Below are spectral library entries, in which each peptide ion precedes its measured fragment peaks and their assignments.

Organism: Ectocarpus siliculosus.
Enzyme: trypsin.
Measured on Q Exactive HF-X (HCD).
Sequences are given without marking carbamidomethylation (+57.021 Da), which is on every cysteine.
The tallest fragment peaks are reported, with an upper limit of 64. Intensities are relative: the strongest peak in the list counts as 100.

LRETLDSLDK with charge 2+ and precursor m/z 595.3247
84.045	5	imm E-H2O
84.082	30	imm K-NH3
86.097	65	imm L/I
102.056	6	imm E
104.053	4	?
110.072	54	?
115.087	4	?
120.081	10	?
129.103	76	y1-H2O
130.087	42	y1-NH3
131.082	4	?
136.076	7	?
138.067	4	?
141.066	4	?
147.113	92	y1
158.093	7	?
173.129	5	int. SL-CO
175.119	21	?
178.134	4	?
186.088	5	?
201.124	6	int. SL
209.092	4	?
215.066	12	?
223.155	38	?
226.118	15	?
229.119	6	int. LD
244.129	15	y2-H2O
245.113	7	y2-NH3
251.151	18	?
253.166	15	b2-NH3
255.147	5	?
262.140	87	y2
270.193	7	b2
272.137	4	?
272.172	100	?
316.151	7	int. LDS
357.069	7	?
375.223	10	y3
382.137	6	?
408.218	7	b7++
462.256	44	y4
497.165	5	?
500.277	4	b4
535.251	4	?
577.289	9	y5
577.807	4	?
578.303	5	?
585.267	4	?
586.320	16	parent-H2O++
586.817	19	parent-NH3++
613.369	8	b5
633.276	6	?
712.817	4	?
728.394	71	b6
797.415	13	b7-H2O
815.427	47	b7
900.518	28	a8
920.456	6	y8
927.890	4	?
928.520	28	b8
971.559	4	?
1043.538	64	b9
1060.551	5	?
1061.558	8	?
Match confidence: 0.99

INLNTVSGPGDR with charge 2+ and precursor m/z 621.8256
86.097	100	imm L/I
101.072	12	?
102.056	13	?
104.054	12	?
110.072	21	?
120.081	23	?
129.066	5	?
129.103	48	?
130.087	12	?
131.082	5	?
136.076	31	?
147.113	25	?
155.082	11	int. GP
157.134	12	?
159.076	8	?
169.134	9	?
171.114	7	?
173.093	15	?
173.129	19	int. TV-CO
175.120	34	y1
183.077	6	?
183.113	13	int. TV-H2O
185.130	8	?
185.165	6	?
200.140	21	a2
201.088	10	?
201.124	11	int. TV
211.108	13	b2-NH3
212.104	5	int. GPG
215.173	11	?
216.098	7	int. NT
216.135	6	?
228.135	79	b2
235.109	6	?
242.151	7	?
244.167	5	?
283.144	8	?
294.182	7	?
296.162	6	?
341.221	9	b3
443.214	5	?
444.219	7	y4
501.243	20	y5
520.312	8	?
540.319	9	?
541.300	15	?
558.329	25	?
588.275	53	y6
604.316	19	?
605.298	19	?
612.819	5	parent-H2O++
613.302	6	?
616.305	6	?
635.341	8	?
687.344	25	y7
734.406	12	?
788.391	29	y8
833.471	6	?
885.402	8	y9-NH3
902.437	34	y9
903.427	9	?
1015.518	26	y10
1129.559	7	y11
1140.524	6	?
Match confidence: 0.99

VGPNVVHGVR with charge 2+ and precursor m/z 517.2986
72.081	40	imm V
84.045	11	?
84.081	38	?
86.097	81	?
87.056	15	imm N
101.071	13	?
102.055	17	?
104.053	11	?
110.072	25	imm H
120.081	31	?
127.087	13	?
129.103	100	a2
130.086	26	?
131.081	21	?
133.043	9	?
134.993	9	?
136.076	27	?
143.117	9	?
147.113	49	?
155.081	10	?
157.097	11	b2
157.133	10	?
158.092	8	y1-NH3
159.077	25	?
173.092	9	?
173.128	9	?
175.119	57	y1
177.087	9	?
188.103	15	?
199.180	48	?
201.122	11	?
210.025	35	?
212.103	21	?
215.817	16	?
216.098	58	?
219.113	11	?
227.176	36	?
240.134	11	?
258.144	10	?
260.196	9	?
269.123	8	int. GPN
273.119	52	?
274.101	20	?
283.138	9	?
291.129	31	?
311.170	12	int. PNV
323.171	9	?
331.209	16	y3
341.220	20	?
368.192	11	b4
422.238	8	?
439.254	70	y8++
459.249	11	y9-NH3++
467.766	70	y9++
499.287	22	?
500.274	14	?
521.267	15	?
567.336	52	y5
616.262	14	?
634.354	13	?
666.403	17	y6
677.321	9	?
733.401	12	?
780.443	16	y7
Match confidence: 0.99

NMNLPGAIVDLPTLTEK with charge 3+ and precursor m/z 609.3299
129.103	11	y1-H2O
130.086	5	y1-NH3
136.076	16	?
147.113	9	y1
155.081	4	?
157.134	4	?
167.055	5	?
170.092	6	?
175.119	6	?
183.149	5	?
185.129	4	?
187.108	4	?
189.087	5	?
199.071	5	?
199.107	4	?
201.123	8	?
202.106	11	?
212.103	6	?
213.087	5	?
215.102	5	?
217.082	5	?
218.096	5	a2
221.085	7	?
226.118	7	int. PGA
231.097	19	?
239.095	20	?
246.091	13	b2
284.188	4	?
285.010	7	?
294.180	4	?
299.061	17	?
302.275	7	?
311.169	4	?
311.208	6	?
328.114	6	?
339.203	6	int. LPGA
344.698	10	y6++
355.070	100	?
360.134	15	b3
373.081	5	?
377.203	10	y3
415.036	7	?
418.995	5	?
457.277	26	?
473.218	15	b4
490.285	5	y4
542.281	4	int. PTLTE
553.299	15	int. PGAIVD
556.921	9	?
570.360	8	?
591.334	5	y5
627.289	4	b6
670.350	4	?
681.302	11	b7-NH3
683.450	7	?
688.388	51	y6
698.329	15	b7
754.489	7	?
794.380	5	b8-NH3
801.477	11	y7
802.468	5	?
811.408	9	b8
916.498	24	y8
1015.560	12	y9
Match confidence: 0.99

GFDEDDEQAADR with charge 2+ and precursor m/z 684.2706
101.072	3	imm Q
102.055	3	imm E
110.072	3	?
112.088	2	imm R-NH3
120.081	41	imm F
129.103	17	?
129.266	2	?
131.082	2	?
136.076	5	?
147.113	4	?
159.077	3	?
175.119	30	y1
177.102	100	a2
187.145	2	?
205.097	42	b2
205.119	2	?
215.494	8	?
217.081	10	int. DE-CO
225.044	2	?
230.152	4	?
239.096	3	?
245.077	26	int. DE
248.141	3	?
262.141	4	?
263.103	8	int. FD
290.145	13	y2
302.254	2	?
302.292	2	?
320.124	28	b3
342.097	4	?
355.070	8	?
359.028	13	?
360.103	10	int. DED
361.183	20	y3
421.171	3	a4
423.223	6	?
429.089	12	?
432.220	28	y4
449.168	3	b4
475.132	3	int. DEDD
542.273	2	y5-H2O
543.250	6	y5-NH3
553.773	3	?
556.289	3	?
560.279	21	y5
564.209	4	?
586.169	2	?
604.355	4	?
620.356	5	?
654.287	2	?
666.322	4	?
667.318	7	?
668.307	2	?
671.315	4	y6-H2O
689.321	25	y6
804.346	27	y7
901.358	2	y8-H2O
902.353	2	y8-NH3
919.373	46	y8
1030.397	6	?
1031.413	5	?
1048.417	24	y9
1145.437	4	y10-H2O
1163.444	46	y10
Match confidence: 0.99

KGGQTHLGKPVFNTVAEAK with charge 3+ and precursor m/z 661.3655
147.113	12	y1
169.134	11	?
173.129	19	?
175.119	5	?
186.124	11	b2
197.129	7	?
201.124	14	y2-NH3
215.114	5	?
216.135	4	?
218.150	19	y2
231.151	6	?
245.096	6	?
249.090	4	?
259.144	6	?
272.125	9	int. AEA
276.171	29	?
305.160	4	b6++
330.167	5	y3-NH3
373.189	4	?
385.209	12	?
391.198	25	?
418.229	6	y4
454.260	19	b9++
504.283	8	?
523.251	7	?
538.294	15	y10++
552.324	8	b11++
578.289	6	?
587.299	29	?
590.349	5	?
592.289	4	b6-NH3
596.779	4	?
609.310	14	b6
617.344	5	b12-NH3++
618.344	46	y6
631.322	13	?
651.828	11	?
652.329	13	?
652.820	5	?
655.366	4	parent-H2O+++
655.693	9	parent-NH3+++
722.395	15	b7
732.392	10	y7
760.362	7	?
779.415	13	b8
805.427	27	?
817.385	52	?
874.423	4	?
877.386	8	?
878.388	9	?
879.459	22	y8
882.974	7	b17++
907.512	18	b9
927.505	9	y18++
930.468	37	?
975.454	9	?
978.528	7	y9
991.467	7	?
1027.486	9	?
1045.496	100	?
1075.580	32	y10
1077.544	13	?
1119.511	4	?
1120.511	12	?
Match confidence: 0.99